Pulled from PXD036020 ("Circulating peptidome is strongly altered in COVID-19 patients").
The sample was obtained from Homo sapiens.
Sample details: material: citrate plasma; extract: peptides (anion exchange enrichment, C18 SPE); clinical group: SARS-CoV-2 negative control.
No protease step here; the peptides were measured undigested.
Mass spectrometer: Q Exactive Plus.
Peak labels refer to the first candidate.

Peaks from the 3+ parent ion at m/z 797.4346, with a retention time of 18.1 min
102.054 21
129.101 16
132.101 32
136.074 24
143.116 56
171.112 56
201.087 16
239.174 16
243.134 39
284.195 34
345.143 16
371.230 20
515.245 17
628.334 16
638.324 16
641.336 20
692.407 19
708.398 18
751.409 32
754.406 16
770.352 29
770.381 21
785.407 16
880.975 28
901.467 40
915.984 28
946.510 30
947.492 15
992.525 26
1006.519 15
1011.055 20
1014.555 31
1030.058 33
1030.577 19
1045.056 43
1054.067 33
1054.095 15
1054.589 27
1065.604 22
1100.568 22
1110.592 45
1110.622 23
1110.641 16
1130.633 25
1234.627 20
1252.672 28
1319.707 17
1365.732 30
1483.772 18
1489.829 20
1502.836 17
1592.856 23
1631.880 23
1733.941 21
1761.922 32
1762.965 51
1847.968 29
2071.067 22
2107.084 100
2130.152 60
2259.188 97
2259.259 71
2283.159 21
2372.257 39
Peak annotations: 102.054 = imm E, 132.101 = y1, 143.116 = a2, 171.112 = b2, 201.087 = internal AE, 243.134 = y2-H2O, 284.195 = b3, 371.230 = b4, 628.334 = b6, 901.467 = y9, 946.510 = y18++, 1014.555 = y10, 1030.058 = b20++, 1045.056 = y20-H2O++, 1054.067 = y20++, 1110.592 = y21++, 1234.627 = y12-H2O, 1365.732 = y13, 1489.829 = b14, 1592.856 = y15, 1762.965 = y17, 2107.084 = y20, 2130.152 = b21, 2259.188 = b22
Call: AVLSQEGINILTHLPKGSAEAEL
Match confidence: near certain, 99%
Runners-up: none found
Elemental formula: C105H176N28O35
Calculated monoisotopic mass: 2389.2853 Da
Error: -1.4 ppm
Share of listed intensity explained: 51%
From protein: Complement C5 (C5, P01031)
Location: 990-1012
Organism: Homo sapiens